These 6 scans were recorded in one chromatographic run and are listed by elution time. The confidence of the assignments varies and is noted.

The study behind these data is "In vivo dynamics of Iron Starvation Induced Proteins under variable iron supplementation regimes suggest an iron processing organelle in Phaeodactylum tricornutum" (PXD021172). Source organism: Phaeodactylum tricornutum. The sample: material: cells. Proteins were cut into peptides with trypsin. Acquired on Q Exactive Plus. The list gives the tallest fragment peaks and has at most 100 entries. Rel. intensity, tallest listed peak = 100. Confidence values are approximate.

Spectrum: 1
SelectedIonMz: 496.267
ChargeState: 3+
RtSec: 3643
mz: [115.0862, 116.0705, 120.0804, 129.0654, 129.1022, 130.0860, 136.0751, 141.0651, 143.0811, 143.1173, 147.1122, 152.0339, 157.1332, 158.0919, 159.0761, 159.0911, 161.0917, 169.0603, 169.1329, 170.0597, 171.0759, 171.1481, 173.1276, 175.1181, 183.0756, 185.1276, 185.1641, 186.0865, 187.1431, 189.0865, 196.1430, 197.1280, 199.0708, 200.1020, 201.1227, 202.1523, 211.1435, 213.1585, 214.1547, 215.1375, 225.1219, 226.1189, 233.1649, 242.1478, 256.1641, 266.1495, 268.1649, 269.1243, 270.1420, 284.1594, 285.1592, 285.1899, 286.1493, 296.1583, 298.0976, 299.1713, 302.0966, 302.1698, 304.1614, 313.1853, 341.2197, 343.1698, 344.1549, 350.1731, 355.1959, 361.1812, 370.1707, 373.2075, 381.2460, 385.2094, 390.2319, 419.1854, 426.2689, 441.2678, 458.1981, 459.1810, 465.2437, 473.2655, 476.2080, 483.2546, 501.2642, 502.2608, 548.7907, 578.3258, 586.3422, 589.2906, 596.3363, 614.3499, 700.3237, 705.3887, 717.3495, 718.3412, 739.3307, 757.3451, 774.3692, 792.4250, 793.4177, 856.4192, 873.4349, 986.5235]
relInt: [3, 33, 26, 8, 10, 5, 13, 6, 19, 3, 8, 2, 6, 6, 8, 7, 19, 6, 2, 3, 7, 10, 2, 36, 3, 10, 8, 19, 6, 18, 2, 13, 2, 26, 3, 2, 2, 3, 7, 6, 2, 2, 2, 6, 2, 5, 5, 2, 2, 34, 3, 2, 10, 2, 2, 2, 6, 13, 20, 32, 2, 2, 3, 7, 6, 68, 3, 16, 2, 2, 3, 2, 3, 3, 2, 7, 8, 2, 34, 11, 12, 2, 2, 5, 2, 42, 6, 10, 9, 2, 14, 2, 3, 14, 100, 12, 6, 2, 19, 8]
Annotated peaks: 175.1181 (y1 +R); 361.1812 (y2 +E[+57.0215]); 476.2080 (y3 +D); 589.2906 (y4 +L); 717.3495 (y5 +Q); 774.3692 (y6 +G); 873.4349 (y7 +V); 986.5235 (y8 +L); 189.0865 (b2 +ST); 302.1698 (b3 +I); 373.2075 (b4 +A); 501.2642 (b5 +Q); 614.3499 (b6 +L); 158.0919 (y1-NH3); 343.1698 (y2-H2O); 344.1549 (y2-NH3); 458.1981 (y3-H2O); 459.1810 (y3-NH3); 700.3237 (y5-NH3); 350.1731 (y5-H2O²⁺); 757.3451 (y6-NH3); 856.4192 (y7-NH3); 548.7907 (y9-H2O²⁺); 171.0759 (b2-H2O); 284.1594 (b3-H2O); 355.1959 (b4-H2O); 483.2546 (b5-H2O); 596.3363 (b6-H2O); 161.0917 (a2); 157.1332 (int IA-CO); 185.1276 (int IA); 185.1641 (int LV-CO); 186.0865 (int GQ); 187.1431 (int TI-CO); 197.1280 (int TI-H2O); 200.1020 (int AQ); 213.1585 (int LV); 214.1547 (int QL-CO); 215.1375 (int TI); 242.1478 (int QL); 299.1713 (int GQL); 302.0966 (int DE[+57.0215]); 313.1853 (int IAQ); 341.2197 (int QLV); 426.2689 (int IAQL)
Peptide matches: {"STIAQLVGQLDE[+57.0215]R": "70%"}

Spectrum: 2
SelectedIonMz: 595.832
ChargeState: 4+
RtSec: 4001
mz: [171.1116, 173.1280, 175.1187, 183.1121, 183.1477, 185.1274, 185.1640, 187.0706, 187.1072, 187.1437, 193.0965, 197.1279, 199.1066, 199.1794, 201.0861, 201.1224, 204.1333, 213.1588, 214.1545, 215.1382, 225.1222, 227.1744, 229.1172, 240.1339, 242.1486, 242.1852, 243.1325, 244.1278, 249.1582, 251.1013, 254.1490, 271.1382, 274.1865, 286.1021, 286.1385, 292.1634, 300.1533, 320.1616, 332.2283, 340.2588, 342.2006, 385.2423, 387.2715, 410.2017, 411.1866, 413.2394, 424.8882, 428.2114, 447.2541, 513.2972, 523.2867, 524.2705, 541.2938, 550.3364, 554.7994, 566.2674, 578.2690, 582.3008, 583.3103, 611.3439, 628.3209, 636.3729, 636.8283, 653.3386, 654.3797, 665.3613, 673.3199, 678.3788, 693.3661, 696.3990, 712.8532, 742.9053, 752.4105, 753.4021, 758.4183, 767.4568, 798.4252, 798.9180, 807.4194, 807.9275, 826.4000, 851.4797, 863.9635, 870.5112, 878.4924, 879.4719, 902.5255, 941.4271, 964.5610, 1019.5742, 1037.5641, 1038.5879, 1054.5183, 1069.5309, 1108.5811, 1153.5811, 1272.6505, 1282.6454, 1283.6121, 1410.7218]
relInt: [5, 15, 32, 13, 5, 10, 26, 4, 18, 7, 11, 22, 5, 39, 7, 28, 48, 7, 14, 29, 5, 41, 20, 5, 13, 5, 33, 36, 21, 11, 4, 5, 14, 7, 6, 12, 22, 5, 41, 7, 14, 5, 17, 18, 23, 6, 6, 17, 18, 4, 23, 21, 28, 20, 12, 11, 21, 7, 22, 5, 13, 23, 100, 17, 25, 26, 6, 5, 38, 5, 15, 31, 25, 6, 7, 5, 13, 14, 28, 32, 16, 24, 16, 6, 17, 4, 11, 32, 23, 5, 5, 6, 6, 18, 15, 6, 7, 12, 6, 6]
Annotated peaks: 204.1333 (y1 +K[+57.0215]); 332.2283 (y2 +K); 447.2541 (y3 +D); 1272.6505 (y10); 636.8283 (y10²⁺); 424.8882 (y10³⁺); 693.3661 (y11²⁺ +L); 742.9053 (y12²⁺ +V); 807.4194 (y13²⁺ +E); 863.9635 (y14²⁺ +I); 242.1486 (b2 +QL); 428.2114 (b4 +AD); 541.2938 (b5 +L); 654.3797 (b6 +I); 767.4568 (b7 +I); 187.1072 (y1-NH3); 673.3199 (y5-NH3); 628.3209 (y10-NH3²⁺); 798.4252 (y13-H2O²⁺); 798.9180 (y13-NH3²⁺); 225.1222 (b2-NH3); 410.2017 (b4-H2O); 411.1866 (b4-NH3); 523.2867 (b5-H2O); 524.2705 (b5-NH3); 636.3729 (b6-H2O); 878.4924 (b8-H2O); 879.4719 (b8-NH3); 214.1545 (a2); 513.2972 (a5); 300.1533 (int LAD); 340.2588 (int LII); 342.2006 (int DLI); 413.2394 (int LADL); 807.9275 (y13²⁺+i)
Peptide matches: {"QLADLIIEVLPTRLDQDDKK[+57.0215]": "60%", "QLADLIIEVLPTRLDQDDK[+57.0215]K": "10%"}
Positional isomers that this scan does not fully resolve.

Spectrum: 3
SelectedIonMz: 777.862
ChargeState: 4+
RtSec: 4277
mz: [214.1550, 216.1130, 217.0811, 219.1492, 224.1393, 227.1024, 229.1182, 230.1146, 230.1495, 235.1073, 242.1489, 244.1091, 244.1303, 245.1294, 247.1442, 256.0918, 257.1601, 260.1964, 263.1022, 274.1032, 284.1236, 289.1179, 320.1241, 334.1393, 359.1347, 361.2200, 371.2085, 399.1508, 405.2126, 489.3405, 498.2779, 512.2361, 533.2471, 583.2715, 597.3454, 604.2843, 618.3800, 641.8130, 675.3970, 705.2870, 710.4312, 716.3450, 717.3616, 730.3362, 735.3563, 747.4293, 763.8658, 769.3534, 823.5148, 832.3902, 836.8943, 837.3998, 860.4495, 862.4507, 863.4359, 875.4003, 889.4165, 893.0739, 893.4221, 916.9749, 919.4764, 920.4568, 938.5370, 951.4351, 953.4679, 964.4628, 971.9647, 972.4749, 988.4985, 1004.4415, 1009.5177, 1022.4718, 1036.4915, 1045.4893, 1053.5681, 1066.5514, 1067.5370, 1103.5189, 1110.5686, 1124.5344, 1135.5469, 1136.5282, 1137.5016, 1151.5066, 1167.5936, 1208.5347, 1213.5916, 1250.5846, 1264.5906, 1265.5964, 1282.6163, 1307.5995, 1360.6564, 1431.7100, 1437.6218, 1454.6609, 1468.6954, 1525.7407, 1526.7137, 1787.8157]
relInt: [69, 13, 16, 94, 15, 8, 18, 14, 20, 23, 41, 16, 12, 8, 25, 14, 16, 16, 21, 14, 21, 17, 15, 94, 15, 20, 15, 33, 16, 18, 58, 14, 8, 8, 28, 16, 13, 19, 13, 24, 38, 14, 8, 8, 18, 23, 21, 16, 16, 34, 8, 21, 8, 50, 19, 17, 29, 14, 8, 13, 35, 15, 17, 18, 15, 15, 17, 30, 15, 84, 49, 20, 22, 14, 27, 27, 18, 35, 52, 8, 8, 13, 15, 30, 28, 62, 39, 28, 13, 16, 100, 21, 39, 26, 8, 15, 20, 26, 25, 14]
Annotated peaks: 260.1964 (y2 +LK); 489.3405 (y4 +TK); 618.3800 (y5 +E); 747.4293 (y6 +E); 862.4507 (y7 +D); 1009.5177 (y8 +F); 1110.5686 (y9 +T); 1282.6163 (y10 +D[+57.0215]); 641.8130 (y10²⁺); 1468.6954 (y11 +W); 836.8943 (y13²⁺ +FG); 1787.8157 (y14 +D); 334.1393 (b3 +GEF); 1022.4718 (b9); 1137.5016 (b10 +D); 1208.5347 (b11 +A); 1264.5906 (y10-H2O); 1265.5964 (y10-NH3); 320.1241 (int GDF); 533.2471 (int DFRN)
Peptide matches: {"GEFVGDFRNDAIDFGWD[+57.0215]TFDEETKLK": "70%"}

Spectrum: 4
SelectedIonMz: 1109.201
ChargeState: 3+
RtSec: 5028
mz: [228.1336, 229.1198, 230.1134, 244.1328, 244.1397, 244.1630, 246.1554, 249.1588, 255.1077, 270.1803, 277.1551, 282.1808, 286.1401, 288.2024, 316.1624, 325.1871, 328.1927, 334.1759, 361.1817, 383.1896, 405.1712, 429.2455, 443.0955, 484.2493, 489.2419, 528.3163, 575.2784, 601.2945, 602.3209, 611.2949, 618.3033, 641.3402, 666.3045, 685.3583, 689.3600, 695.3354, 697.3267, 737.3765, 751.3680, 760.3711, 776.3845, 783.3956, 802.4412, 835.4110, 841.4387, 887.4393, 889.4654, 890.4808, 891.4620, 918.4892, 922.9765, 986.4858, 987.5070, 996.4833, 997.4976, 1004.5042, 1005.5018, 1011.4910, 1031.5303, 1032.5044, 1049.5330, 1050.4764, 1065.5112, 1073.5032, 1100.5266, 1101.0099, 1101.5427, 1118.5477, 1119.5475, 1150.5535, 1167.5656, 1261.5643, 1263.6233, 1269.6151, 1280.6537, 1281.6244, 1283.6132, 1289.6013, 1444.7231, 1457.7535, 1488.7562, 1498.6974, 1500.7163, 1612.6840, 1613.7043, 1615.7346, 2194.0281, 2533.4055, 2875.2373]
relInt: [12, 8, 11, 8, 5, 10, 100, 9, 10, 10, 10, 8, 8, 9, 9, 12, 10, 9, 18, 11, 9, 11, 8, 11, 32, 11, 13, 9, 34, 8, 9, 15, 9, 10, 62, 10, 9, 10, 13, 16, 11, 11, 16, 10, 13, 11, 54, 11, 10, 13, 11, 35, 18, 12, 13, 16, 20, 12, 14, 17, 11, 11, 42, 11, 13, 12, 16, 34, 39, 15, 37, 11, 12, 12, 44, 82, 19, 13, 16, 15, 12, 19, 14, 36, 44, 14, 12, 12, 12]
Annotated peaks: 246.1554 (y2 +AR); 361.1817 (y3 +D); 489.2419 (y4 +Q); 602.3209 (y5 +L); 689.3600 (y6 +S); 802.4412 (y7 +L); 889.4654 (y8 +S); 1118.5477 (y10 +ND); 1281.6244 (y11 +Y); 1612.6840 (y14 +DSE); 1283.6132 (y23²⁺); 528.3163 (b5); 1004.5042 (b11); 1167.5656 (b12 +Y); 1280.6537 (b13 +I); 1500.7163 (b15 +YG); 1100.5266 (y10-H2O); 697.3267 (y12-NH3²⁺); 986.4858 (b11-H2O); 249.1588 (int YI-CO); 270.1803 (int GLV); 277.1551 (int YI); 316.1624 (int PFA); 334.1759 (int IYG); 429.2455 (int PFAL); 1005.5018 (b11+i); 1119.5475 (y10+i)
Peptide matches: {"VPFALSGSGSTYIYGLVDSEYNDSLSLQDAR at M+1": "99%"}

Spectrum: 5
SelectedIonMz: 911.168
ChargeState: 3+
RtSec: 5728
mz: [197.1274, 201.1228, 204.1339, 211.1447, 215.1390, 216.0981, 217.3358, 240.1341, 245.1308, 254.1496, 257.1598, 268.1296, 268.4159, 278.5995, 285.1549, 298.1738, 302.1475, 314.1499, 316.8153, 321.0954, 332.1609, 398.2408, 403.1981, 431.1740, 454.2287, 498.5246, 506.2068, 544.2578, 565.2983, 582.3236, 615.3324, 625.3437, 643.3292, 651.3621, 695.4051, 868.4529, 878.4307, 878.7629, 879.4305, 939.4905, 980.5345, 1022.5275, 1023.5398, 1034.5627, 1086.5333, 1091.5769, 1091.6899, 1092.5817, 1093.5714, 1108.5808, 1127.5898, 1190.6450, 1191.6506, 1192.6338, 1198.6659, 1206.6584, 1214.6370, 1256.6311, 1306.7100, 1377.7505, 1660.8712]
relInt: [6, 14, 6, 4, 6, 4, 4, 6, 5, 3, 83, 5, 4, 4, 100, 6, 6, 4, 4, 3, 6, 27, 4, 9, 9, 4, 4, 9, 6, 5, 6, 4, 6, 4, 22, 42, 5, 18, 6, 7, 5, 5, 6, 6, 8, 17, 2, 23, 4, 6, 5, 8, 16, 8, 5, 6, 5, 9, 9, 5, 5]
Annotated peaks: 204.1339 (y2 +GK); 454.2287 (y4 +SY); 868.4529 (y8); 939.4905 (y9 +A); 1086.5333 (y10 +M[+15.9949]); 1256.6311 (y12 +AV); 285.1549 (b2 +[+57.0215]-NL); 398.2408 (b3 +I); 695.4051 (b6 +PVT); 1022.5275 (y10-CH4SO); 1192.6338 (y12-CH4SO); 268.1296 (b2-NH3); 257.1598 (a2); 197.1274 (int PV); 201.1228 (int VT); 211.1447 (int IP); 215.1390 (int TL); 298.1738 (int PVT); 302.1475 (int PFG); 582.3236 (int PVTLGN); 1023.5398 (y10-CH4SO+i)
Peptide matches: {"[+57.0215]-NLIPVTLGNIVGGAVAVM[+15.9949]APFGLSYGK": "40%"}

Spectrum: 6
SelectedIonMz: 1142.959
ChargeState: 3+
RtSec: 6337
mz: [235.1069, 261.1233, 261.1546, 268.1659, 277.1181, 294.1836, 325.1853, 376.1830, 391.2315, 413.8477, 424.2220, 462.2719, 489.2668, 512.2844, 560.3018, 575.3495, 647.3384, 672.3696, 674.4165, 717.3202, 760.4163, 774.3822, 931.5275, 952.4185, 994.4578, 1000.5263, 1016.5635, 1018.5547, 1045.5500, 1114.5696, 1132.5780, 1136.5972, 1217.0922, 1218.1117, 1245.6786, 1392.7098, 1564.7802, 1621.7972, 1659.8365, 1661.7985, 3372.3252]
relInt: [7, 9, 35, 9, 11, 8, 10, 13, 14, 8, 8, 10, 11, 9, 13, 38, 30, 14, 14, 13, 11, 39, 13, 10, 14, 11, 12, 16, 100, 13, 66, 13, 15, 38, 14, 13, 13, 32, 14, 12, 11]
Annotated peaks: 261.1546 (y3 +GGK); 376.1830 (y4 +D); 489.2668 (y5 +L); 560.3018 (y6 +A); 647.3384 (y7 +S); 760.4163 (y8 +L); 1045.5500 (y11 +PST); 1132.5780 (y12 +S); 1245.6786 (y13 +L); 1392.7098 (y14 +F); 1564.7802 (y16 +GD); 1621.7972 (y17 +G); 931.5275 (b8); 1018.5547 (b9 +S); 1114.5696 (y12-H2O); 774.3822 (y16-NH3²⁺); 325.1853 (b3-H2O); 672.3696 (b6-H2O); 1000.5263 (b9-H2O); 268.1659 (int PVA); 391.2315 (int PPPV); 462.2719 (int PPPVA); 575.3495 (int PPPVAL)
Peptide matches: {"LQTFLSQLSPPPVALVLGGDFLSPSTLSALDGGK at M+1": "90%"}